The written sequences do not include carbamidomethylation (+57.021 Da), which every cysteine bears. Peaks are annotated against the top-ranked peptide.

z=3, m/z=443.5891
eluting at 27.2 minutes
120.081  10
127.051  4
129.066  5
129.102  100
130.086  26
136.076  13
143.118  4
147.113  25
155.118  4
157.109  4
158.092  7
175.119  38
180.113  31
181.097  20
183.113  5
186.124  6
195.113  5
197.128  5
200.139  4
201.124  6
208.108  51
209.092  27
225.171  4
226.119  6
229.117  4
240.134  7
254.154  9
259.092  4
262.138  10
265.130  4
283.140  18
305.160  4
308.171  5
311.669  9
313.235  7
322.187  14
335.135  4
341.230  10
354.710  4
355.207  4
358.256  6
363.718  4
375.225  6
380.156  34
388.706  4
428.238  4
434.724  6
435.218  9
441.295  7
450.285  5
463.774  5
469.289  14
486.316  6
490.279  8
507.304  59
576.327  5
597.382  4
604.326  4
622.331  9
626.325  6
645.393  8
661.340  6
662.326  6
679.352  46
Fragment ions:
ion	m/z
y1	147.11
y2	262.14
y3	375.23
b3	341.23
b4	469.29
b5	597.38
b6^2	363.72
b7^2	428.24
y1-18	129.10
y1-17	130.09
b6-18^2	354.71
b6-17^2	355.21
a3	313.24
a4	441.30
What it could be:
  RLAQKEEVLDK [very likely, 90%]
Formula: C57H101N17O19
Backbone bonds with an ion: 8 of 10
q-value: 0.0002
Protein: Ribonuclease Y (rny, Q73R54)
Protein positions: 86-96
Order not fixed by the main ion series: R1-A3

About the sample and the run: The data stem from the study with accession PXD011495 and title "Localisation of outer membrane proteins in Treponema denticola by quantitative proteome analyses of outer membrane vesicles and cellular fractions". Derived from Treponema denticola ATCC 35405. Protein cleavage by trypsin. The data come from Q Exactive.